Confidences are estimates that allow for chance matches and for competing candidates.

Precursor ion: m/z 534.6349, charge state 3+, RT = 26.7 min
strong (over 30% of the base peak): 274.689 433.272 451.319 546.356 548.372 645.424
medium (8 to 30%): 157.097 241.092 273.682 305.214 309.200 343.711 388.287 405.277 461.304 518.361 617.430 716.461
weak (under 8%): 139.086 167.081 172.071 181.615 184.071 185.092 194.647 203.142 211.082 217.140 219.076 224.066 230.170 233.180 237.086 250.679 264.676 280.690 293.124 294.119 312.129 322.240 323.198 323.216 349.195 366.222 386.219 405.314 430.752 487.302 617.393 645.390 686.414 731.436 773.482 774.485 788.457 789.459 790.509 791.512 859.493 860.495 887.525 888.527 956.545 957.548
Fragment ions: y1+ at 451.319, y2+ at 548.372, y2++ at 274.689, b1+ at 433.272, b2+ at 546.356, b3+ at 645.424, b4+ at 716.461, b5+ at 773.482, b6+ at 887.525, y3-H3PO4+ at 617.393, y3-H3PO4++ at 309.200, y4-H3PO4+ at 731.436, y4-H3PO4++ at 366.222, y5-H3PO4+ at 788.457, y6-H3PO4+ at 859.493, b7-H3PO4+ at 956.545, a1+ at 405.277, a2+ at 518.361, a3+ at 617.430, int(GN) at 172.071, tag ion at 305.214
Peptide matches:
  [+304.2071]-QLVAGNS[+79.9663]PK[+304.2071] (secure)
Modifications: a TMTpro tag on the N-terminus, phosphorylation on S7 and a TMTpro tag on K9; Elemental formula: C55[13C]14H119N14[15N]4O22P; Precursor error: -0.4 ppm; Explained intensity: 70%; Cleavages seen: 8 of 8; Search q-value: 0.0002; Protein match: Ribosomal RNA processing protein 36 homolog (RRP36, Q96EU6); Organism: Homo sapiens

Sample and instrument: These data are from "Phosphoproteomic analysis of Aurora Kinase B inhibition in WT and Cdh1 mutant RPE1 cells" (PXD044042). Sample from Homo sapiens. The study asks how inhibition of Aurora kinase B with barasertib changes protein phosphorylation in wild-type and Cdh1 mutant RPE1 cells. Conditions were multiplexed with TMT16 labelling, and phosphopeptides were enriched and analysed; both runs hold the pooled labelled mix. The sample: strain: RPE1; material: cells; tmt mix: wild type and Cdh1 mutant, barasertib and untreated. Proteolytic enzyme: trypsin. Tandem mass spectra were obtained on Orbitrap Eclipse by means of HCD fragmentation.